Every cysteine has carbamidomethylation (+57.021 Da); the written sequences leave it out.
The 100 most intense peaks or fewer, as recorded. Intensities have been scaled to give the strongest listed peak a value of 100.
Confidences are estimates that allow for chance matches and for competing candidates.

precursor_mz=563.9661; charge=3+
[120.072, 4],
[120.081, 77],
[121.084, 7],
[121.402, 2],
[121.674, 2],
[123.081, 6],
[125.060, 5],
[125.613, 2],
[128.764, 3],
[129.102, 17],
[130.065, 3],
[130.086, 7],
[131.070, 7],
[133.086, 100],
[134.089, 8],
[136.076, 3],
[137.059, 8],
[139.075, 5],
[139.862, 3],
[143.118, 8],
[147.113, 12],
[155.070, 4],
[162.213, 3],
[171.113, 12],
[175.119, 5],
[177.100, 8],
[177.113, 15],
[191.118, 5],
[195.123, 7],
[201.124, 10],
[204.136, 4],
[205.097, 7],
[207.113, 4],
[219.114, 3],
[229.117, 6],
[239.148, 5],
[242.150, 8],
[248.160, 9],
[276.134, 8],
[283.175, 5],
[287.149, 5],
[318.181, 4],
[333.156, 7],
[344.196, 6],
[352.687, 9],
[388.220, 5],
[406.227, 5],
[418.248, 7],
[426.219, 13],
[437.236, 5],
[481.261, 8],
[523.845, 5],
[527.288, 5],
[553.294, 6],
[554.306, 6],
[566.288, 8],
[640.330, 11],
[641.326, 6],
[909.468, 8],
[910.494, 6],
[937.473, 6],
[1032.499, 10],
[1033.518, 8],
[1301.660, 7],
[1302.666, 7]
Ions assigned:
120.081,imm F
121.084,imm F+i
129.102,y1-H2O
130.086,y1-NH3
143.118,a2
147.113,y1
171.113,b2
242.150,int AGL
248.160,y2
276.134,int GFA
318.181,b3
333.156,int GFAG
388.220,y4-H2O
406.227,y4
553.294,y5
566.288,y10^2
640.330,y6
937.473,b9
1032.499,y9
1033.518,b10-NH3
1301.660,y12
1302.666,y12+i
Shortlist:
#1 LGFAGLVQEISFGTTK + a sodium ion in place of a proton (+21.982 Da) (site open) | very likely, 90%
Protein: T-complex protein 1 subunit epsilon (CCT5, P48643); Location: 353-368; Species: Homo sapiens; Observed mass: 1688.876 Da

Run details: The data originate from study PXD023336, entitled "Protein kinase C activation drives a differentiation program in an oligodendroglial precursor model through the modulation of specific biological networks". The sample analysed here came from Homo sapiens. Sample conditions: strain: MO3.13 oligodendroglial cell line; material: cells; treatment: untreated control; medium: DMEM high glucose with 10% FBS. The digest was prepared with trypsin. Instrument: Q Exactive, HCD.